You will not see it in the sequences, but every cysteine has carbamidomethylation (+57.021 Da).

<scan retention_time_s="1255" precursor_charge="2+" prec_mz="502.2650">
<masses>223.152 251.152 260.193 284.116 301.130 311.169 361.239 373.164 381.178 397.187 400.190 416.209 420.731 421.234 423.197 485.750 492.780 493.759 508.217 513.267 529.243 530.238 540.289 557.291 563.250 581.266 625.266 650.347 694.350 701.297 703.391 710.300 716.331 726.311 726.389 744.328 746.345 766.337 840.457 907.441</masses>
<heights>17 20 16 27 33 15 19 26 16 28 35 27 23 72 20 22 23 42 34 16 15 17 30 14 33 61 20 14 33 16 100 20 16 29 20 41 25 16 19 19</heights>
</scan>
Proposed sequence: YHLDNTLK - 0.95
Modified residues: none
Elemental formula: C45H70N12O14
Theoretical neutral mass: 1002.5134 Da
Error: +2.0 ppm
Explained intensity: 34%
Cleavages seen: 5 of 7
Source protein: Nucleotidyl transferase (Fjoh_0349, A5FN27)
Position in protein: 63-70
Peak annotations:
- 703.391: y(6)
- 493.759: p-NH3++
- 744.328: b(6)
- 301.130: b(2)
- 726.311: b(6)-H2O
- 420.731: y(7)++
- 625.266: b(5)-H2O
- 840.457: y(7)
- 361.239: y(3)
- 260.193: y(2)
- 716.331: a(6)
- 529.243: b(4)

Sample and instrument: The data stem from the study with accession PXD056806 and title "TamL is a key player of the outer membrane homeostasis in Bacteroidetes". The biological source of the sample is Flavobacterium johnsoniae. Experimental condition: medium: CYE medium. Proteolysis was carried out with trypsin. Instrument used: timsTOF Pro.